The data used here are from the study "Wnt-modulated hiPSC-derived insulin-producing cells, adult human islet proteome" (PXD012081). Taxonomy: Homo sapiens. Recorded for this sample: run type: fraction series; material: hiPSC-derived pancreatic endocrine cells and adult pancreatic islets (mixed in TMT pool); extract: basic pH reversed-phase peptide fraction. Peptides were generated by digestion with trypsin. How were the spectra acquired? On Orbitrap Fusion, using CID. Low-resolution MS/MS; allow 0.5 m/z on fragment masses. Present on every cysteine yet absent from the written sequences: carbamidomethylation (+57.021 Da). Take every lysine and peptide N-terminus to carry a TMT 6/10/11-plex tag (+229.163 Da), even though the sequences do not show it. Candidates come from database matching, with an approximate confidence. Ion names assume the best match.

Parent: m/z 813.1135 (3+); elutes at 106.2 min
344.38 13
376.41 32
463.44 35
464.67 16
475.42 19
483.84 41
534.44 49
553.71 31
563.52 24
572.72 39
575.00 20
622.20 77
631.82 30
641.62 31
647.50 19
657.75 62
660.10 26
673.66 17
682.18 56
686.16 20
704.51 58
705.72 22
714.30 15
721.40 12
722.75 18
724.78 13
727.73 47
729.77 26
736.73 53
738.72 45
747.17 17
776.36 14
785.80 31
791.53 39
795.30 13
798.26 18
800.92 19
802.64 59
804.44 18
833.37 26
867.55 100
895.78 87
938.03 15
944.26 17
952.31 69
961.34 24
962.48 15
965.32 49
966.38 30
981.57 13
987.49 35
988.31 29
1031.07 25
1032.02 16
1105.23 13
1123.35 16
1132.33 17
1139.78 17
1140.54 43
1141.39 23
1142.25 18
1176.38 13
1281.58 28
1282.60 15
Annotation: y1 (376.41), y2 (463.44), y3 (534.44), y4 (647.50), y5 (704.51), y6 (833.37), b8²⁺ (575.00), b9²⁺ (631.82), b10²⁺ (682.18), b11²⁺ (738.72), b12²⁺ (802.64), b14²⁺ (895.78), b15²⁺ (952.31), b16²⁺ (987.49), b17²⁺ (1031.07)
Candidate peptides:
  ATGRPECFLTIQEGLASK isolated at M+1 (prob. 0.45)
  ATGRPECFLTIQ[Deamidated]EGLASK (prob. 0.15)
  ATGR[Deamidated]PECFLTIQEGLASK (prob. 0.10)